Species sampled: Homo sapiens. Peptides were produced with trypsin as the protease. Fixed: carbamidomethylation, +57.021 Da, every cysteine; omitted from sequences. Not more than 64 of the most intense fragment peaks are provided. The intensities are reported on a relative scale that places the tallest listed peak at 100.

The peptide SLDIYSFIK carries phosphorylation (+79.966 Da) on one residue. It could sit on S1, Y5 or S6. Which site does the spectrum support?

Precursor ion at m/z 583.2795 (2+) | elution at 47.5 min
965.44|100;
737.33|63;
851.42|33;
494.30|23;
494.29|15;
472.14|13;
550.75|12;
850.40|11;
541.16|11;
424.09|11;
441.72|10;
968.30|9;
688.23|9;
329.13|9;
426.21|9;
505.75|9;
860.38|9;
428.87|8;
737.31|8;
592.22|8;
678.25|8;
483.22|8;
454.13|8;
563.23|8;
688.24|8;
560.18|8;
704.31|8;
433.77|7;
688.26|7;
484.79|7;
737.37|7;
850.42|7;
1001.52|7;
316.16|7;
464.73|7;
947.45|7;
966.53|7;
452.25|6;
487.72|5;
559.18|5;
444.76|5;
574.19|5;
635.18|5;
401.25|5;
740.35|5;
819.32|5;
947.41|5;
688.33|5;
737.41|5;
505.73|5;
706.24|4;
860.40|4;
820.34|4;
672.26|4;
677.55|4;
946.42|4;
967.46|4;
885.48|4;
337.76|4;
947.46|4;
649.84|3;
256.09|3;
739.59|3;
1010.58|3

Y5 carries the modification: SLDIY(ph)SFIK. The ion evidence from y4 at 494.30 and b5 at 672.26 matches a modified Y5 and not a modification on S6. On the basis of y5 at 737.33, y6 at 850.40 and y7 at 965.44, the site that fits is Y5, not S1.

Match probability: 98%
Marked peaks:
- y4, 494.30
- y5, 737.33
- y6, 850.40
- y7, 965.44
- y7(2+), 483.22
- b5, 672.26
- y7-18, 947.41
- internal DIY(ph)S, 559.18